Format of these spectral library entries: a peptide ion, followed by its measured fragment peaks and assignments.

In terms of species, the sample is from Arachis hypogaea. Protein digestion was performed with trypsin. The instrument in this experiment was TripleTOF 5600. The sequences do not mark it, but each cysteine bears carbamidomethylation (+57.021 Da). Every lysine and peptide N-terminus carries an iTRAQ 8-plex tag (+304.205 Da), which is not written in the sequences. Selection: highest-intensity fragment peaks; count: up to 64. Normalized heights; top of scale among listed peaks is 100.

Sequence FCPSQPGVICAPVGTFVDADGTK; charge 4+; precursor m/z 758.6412
129.103	5	int GV-CO
133.044	14	imm. C(cam)
141.099	8	?
143.104	15	?
145.106	14	?
147.109	5	?
155.083	28	int PG
157.097	6	int GV
159.076	7	int GT
167.081	5	?
169.134	24	int PV-CO
185.094	5	?
197.129	13	int PV
201.183	30	?
203.185	6	?
204.082	6	?
205.191	5	?
219.193	23	?
221.128	5	?
226.156	20	?
232.075	6	int CA
254.151	46	int PGV
274.124	6	int IC
288.135	8	?
295.141	13	int PSQ-H2O
305.213	15	cleaved tag
313.152	10	int PSQ
329.131	5	?
337.188	19	?
339.240	7	?
355.196	11	int PVGT
367.236	9	int PGVI
424.287	13	a1
451.316	35	y1
452.280	69	b1
484.258	6	?
521.301	26	?
527.269	8	?
552.363	12	y2
584.313	20	a2
591.374	6	y3-H2O
598.305	13	int PGVICA
609.386	48	y3
612.310	100	b2
706.400	5	y4-H2O
716.356	5	?
724.416	26	y4
778.381	15	b4-H2O
795.448	20	y5
796.394	10	b4
796.417	6	?
813.424	8	?
896.446	8	?
896.469	8	?
906.425	10	?
906.459	5	b5-H2O
910.447	6	?
910.481	19	y6
924.455	91	b5
934.486	5	?
1009.539	7	y7
1078.533	25	b7
1177.609	16	b8
1178.595	5	?
Reliability: firm

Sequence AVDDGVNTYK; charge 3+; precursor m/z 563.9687
110.072	9	?
136.076	42	imm. Y
141.096	10	?
143.100	15	?
145.107	8	?
147.109	10	?
149.119	7	?
162.096	6	?
163.098	7	?
163.110	7	?
188.103	10	int NT-CO
198.088	8	int NT-H2O
201.184	39	?
203.184	17	?
205.189	15	?
216.098	9	int NT
219.195	33	?
221.195	13	?
223.202	8	?
237.131	9	?
288.081	7	int DDG
305.204	10	?
305.210	8	cleaved tag
305.217	13	?
323.224	7	?
330.135	7	?
348.258	7	a1
375.250	8	?
376.235	25	?
376.249	59	b1
450.308	9	?
451.314	100	y1
475.309	18	b2
475.328	17	?
522.358	12	?
547.343	7	?
590.339	15	b3
590.363	12	?
607.373	6	?
614.380	58	y2
640.365	7	?
705.352	12	?
705.379	21	b4
715.430	13	y3
744.377	6	b5-H2O
761.378	8	?
762.372	73	?
762.407	69	b5
811.461	23	y4-H2O
811.489	6	?
812.432	8	y4-NH3
829.437	6	?
829.464	15	y4
833.474	14	?
861.446	20	?
861.477	24	b6
877.492	6	?
953.573	21	?
975.497	13	b7
975.536	8	?
1181.703	14	?
1182.667	9	?
1282.764	6	?
1351.772	8	?
Reliability: firm

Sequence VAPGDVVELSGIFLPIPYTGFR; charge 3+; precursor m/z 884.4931
175.118	11	y1
183.150	15	?
197.128	7	?
201.179	6	?
211.142	9	?
219.195	5	?
229.115	11	?
233.129	16	?
255.087	6	?
259.094	10	?
261.125	6	?
261.158	5	?
270.111	13	?
294.140	5	?
305.210	9	cleaved tag
362.175	13	y6-NH3++
369.174	9	int PGDV
404.277	55	b1
463.221	7	y4-NH3
468.233	6	?
471.792	6	?
475.315	91	b2
597.291	9	?
668.321	6	?
680.345	7	?
723.329	7	?
723.357	11	y6-NH3
724.349	6	?
740.365	47	y6
740.400	10	?
741.385	8	?
744.379	11	?
744.408	41	?
744.417	5	b5
744.434	30	?
815.501	7	?
843.479	100	?
843.487	16	b6
843.523	14	?
942.524	18	?
942.536	17	?
942.557	33	b7
942.591	11	?
950.472	31	?
950.502	97	y8
950.523	53	?
950.547	37	?
1043.590	6	?
1063.567	11	?
1063.598	19	y9
1071.589	71	?
1071.600	15	b8
1071.627	16	?
1184.707	6	?
1210.617	17	?
1210.654	13	y10
1210.676	13	?
1210.708	11	?
1211.652	21	?
1328.708	8	?
1328.749	7	b11
1380.737	8	?
1381.802	6	?
1468.812	6	?
Reliability: firm